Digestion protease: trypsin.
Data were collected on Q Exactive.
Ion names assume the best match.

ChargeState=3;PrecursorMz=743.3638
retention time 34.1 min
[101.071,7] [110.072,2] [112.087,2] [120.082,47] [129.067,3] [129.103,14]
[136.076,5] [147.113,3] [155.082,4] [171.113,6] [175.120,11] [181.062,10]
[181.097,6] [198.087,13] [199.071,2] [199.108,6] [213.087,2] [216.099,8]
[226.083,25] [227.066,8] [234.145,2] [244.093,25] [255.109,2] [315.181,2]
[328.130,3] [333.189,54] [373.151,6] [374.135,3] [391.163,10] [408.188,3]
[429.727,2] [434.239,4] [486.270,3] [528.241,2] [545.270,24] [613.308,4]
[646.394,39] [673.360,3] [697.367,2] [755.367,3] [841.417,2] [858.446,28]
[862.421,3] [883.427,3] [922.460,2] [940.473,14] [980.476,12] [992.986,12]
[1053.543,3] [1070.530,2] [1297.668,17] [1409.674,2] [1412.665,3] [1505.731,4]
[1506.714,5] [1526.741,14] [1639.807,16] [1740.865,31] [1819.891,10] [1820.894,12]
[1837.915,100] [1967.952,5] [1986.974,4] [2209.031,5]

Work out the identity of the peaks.
175.120: y1 | 333.189: y3 | 545.270: y5 | 673.360: y6 | 858.446: y8 | 429.727: y8(2+) | 1070.530: y10 | 1297.668: y12 | 1526.741: y14 | 1639.807: y15 | 1740.865: y16 | 1837.915: y17 | 613.308: y17(3+) | 992.986: y18(2+) | 244.093: b2 | 391.163: b3 | 315.181: y3-H2O | 528.241: y5-NH3 | 841.417: y8-NH3 | 755.367: y14-NH3(2+) | 862.421: y16-NH3(2+) | 1819.891: y17-H2O | 1820.894: y17-NH3 | 1967.952: y18-NH3 | 226.083: b2-H2O | 227.066: b2-NH3 | 373.151: b3-H2O | 374.135: b3-NH3 | 101.071: a1 | 216.099: a2 | 171.113: int. PT-CO | 181.097: int. PT-H2O | 199.108: int. PT | 213.087: int. PD | 697.367: int. PTINDR | 112.087: imm(R-NH3) | 120.082: imm(F)

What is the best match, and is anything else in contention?
QDFPTINDRAPDGQKPDGTR, 99%